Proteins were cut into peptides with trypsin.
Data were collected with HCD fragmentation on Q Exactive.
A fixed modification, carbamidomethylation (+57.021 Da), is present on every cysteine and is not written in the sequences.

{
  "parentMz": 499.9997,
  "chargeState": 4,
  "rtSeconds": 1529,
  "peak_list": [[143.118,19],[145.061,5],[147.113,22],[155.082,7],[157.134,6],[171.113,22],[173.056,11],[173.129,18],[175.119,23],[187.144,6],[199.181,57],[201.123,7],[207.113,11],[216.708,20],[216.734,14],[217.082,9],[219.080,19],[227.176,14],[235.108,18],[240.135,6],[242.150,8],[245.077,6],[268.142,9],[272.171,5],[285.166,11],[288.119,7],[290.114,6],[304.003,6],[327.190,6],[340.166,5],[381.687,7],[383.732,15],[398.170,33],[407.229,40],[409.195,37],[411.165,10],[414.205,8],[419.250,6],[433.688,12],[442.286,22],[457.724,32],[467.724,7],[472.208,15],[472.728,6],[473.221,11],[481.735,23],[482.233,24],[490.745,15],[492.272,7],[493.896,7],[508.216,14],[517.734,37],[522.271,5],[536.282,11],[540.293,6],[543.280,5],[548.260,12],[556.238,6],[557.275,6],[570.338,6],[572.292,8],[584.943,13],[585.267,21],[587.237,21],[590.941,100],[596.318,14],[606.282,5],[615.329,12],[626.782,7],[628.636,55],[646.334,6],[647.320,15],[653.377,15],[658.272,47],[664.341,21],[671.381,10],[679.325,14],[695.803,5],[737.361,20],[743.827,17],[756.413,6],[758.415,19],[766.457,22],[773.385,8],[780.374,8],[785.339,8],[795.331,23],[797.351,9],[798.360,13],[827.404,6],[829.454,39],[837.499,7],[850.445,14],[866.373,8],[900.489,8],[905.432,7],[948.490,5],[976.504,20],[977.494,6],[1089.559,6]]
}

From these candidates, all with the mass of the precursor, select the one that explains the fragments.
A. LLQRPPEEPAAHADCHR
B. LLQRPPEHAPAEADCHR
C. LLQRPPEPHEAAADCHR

LLQRPPEEPAAHADCHR, option A. Matching b and y ions: 14 for A, 9 for B and 9 for C.

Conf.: firm
Fragment annotation: {"175.119": "y1", "472.208": "y3", "587.237": "y4", "658.272": "y5", "795.331": "y6", "398.170": "y6++", "866.373": "y7", "433.688": "y7++", "517.734": "y9++", "743.827": "y13++", "548.260": "y14+++", "590.941": "y15+++", "628.636": "y16+++", "227.176": "b2", "199.181": "a2", "240.135": "internal PAA"}
Apparently also in the isolation window: VAASTQPLGR (2+), giving b2 171.113, b3 242.150, y5 570.338, y6 671.381, y7 758.415, y8 829.454, y9 900.489